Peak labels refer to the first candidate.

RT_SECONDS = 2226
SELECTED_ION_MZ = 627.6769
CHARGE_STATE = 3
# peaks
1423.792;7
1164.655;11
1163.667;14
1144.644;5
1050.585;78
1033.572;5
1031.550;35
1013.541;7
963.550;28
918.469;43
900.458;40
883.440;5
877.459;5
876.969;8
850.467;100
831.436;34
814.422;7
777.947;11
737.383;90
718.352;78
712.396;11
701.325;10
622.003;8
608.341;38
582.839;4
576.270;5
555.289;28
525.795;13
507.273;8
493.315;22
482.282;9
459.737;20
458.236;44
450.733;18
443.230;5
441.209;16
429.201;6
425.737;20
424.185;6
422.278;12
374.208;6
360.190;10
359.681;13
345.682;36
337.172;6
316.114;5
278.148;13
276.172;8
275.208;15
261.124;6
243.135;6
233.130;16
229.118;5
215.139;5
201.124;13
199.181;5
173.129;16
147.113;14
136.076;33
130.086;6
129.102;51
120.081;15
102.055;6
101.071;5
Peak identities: 147.113 is y1; 275.208 is y2; 422.278 is y3; 493.315 is y4; 608.341 is y5; 737.383 is y6; 850.467 is y7; 425.737 is y7²⁺; 963.550 is y8; 482.282 is y8²⁺; 1050.585 is y9; 525.795 is y9²⁺; 1163.667 is y10; 1423.792 is y12; 712.396 is y12²⁺; 876.969 is y15²⁺; 458.236 is b4; 555.289 is b5; 278.148 is b5²⁺; 718.352 is b6; 359.681 is b6²⁺; 831.436 is b7; 918.469 is b8; 459.737 is b8²⁺; 1031.550 is b9; 1144.644 is b10; 129.102 is y1-H2O; 130.086 is y1-NH3; 360.190 is y6-H2O²⁺; 441.209 is b4-NH3; 701.325 is b6-NH3; 900.458 is b8-H2O; 450.733 is b8-H2O²⁺; 1013.541 is b9-H2O; 507.273 is b9-H2O²⁺; 622.003 is parent-NH3³⁺; 173.129 is int. IS-CO; 201.124 is int. IS; 215.139 is int. LE-CO; 233.130 is int. PY-CO; 243.135 is int. LE; 261.124 is int. PY; 276.172 is int. FK; 316.114 is int. EDA; 374.208 is int. PYI; 429.201 is int. LEDA; 101.071 is imm. Q; 102.055 is imm. E; 120.081 is imm. F; 136.076 is imm. Y
Top candidate: KSNQPYISLLEDAFKK 0.99
Modifications: none | Mass error: +2.4 ppm | Species: Cellulophaga lytica

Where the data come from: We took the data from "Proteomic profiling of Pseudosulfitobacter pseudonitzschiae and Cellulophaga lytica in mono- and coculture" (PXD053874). Species in the dataset: Cellulophaga lytica and Pseudosulfitobacter pseudonitzschiae. The protein sample was treated with trypsin for digestion. Spectra were recorded on Orbitrap Exploris 480 using HCD fragmentation.